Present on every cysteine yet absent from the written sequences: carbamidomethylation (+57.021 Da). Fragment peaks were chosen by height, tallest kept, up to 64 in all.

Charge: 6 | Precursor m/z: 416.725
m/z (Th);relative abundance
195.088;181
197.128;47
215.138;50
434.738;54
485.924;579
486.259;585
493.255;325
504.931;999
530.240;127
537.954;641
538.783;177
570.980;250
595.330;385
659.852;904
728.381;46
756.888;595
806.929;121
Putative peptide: LTDAEIAAVVGHEIAHALREHSR, 0.90
Modified residues: none | Elemental formula: C107H175N35O34 | Calculated monoisotopic mass: 2494.3041 Da | Bonds covered: 10 of 22 | Protein's organism: Pseudomonas putida
Identified fragments: 504.931 (y_13^3); 659.852 (y_11^2); 537.954 (y_14^3); 756.888 (y_13^2); 486.259 (y_12^3 isotope); 485.924 (y_12^3); 595.330 (y_10^2); 570.980 (y_15^3); 195.088 (int GH); 538.783 (y_9^2); 530.240 (b_5); 434.738 (y_7^2); 215.138 (b_2); 197.128 (b_2-18); 728.381 (y_12^2)

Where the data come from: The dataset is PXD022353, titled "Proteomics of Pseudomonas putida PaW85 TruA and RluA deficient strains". organism=Pseudomonas putida KT2440. Conditions of this sample: strain: PaW85 (KT2440 isogenic); material: whole cells; genotype: rluA deletion; medium: M9 glucose + casamino acids; time: mid-log phase. Cleavage enzyme: trypsin. Instrument = LTQ Orbitrap XL.